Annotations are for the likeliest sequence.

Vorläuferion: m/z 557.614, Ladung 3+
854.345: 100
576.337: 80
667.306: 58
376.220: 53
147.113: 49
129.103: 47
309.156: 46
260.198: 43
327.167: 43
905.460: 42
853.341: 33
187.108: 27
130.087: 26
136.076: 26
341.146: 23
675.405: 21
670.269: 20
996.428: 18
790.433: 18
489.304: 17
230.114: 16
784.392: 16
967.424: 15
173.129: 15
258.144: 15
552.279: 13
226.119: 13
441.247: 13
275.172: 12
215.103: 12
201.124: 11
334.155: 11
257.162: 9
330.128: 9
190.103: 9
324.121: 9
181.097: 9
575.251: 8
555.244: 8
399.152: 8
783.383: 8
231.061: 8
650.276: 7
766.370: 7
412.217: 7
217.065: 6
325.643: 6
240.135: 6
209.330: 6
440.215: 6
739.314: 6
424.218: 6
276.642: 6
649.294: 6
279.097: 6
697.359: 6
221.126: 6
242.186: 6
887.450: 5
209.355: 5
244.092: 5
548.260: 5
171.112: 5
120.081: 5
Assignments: 147.113 y1 +K, 275.172 y2 +Q, 376.220 y3 +T, 489.304 y4 +I, 576.337 y5 +S, 675.405 y6 +V, 790.433 y7 +D, 905.460 y8 +D, 327.167 b3 +PTQ, 424.218 b4 +P, 552.279 b5 +Q, 667.306 b6 +D, 766.370 b7 +V, 996.428 b9 +DD, 129.103 y1-18, 130.087 y1-17, 257.162 y2-18, 258.144 y2-17, 887.450 y8-18, 181.097 b2-18, 309.156 b3-18, 649.294 b6-18, 650.276 b6-17, 171.112 a2, 173.129 internal-SI-28, 187.108 internal-VS, 201.124 internal-SI, 215.103 internal-DV, 226.119 internal-QP, 230.114 internal-TQ, 231.061 internal-DD, 244.092 internal-QD, 330.128 internal-DVD, 341.146 internal-PQD, 440.215 internal-PQDV, 555.244 internal-PQDVD, 670.269 internal-PQDVDD
Proposed peptide: PTQPQDVDDVSITQK (very high)
Share of listed intensity explained: 67% | Bond coverage: 12 of 14 | Cleavage: one end was not made by the enzyme | Residues whose order the peaks leave open: P1-Q3

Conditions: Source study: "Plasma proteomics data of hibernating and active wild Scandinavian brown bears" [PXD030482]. This sample is of Ursus arctos arctos origin. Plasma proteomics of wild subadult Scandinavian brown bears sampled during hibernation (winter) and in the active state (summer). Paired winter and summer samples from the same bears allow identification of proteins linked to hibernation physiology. Recorded for this sample: material: blood plasma (EDTA); extract: 50K MWCO filter permeate. The enzyme used for digestion was trypsin. Instrument: Q Exactive HF; fragmentation: HCD.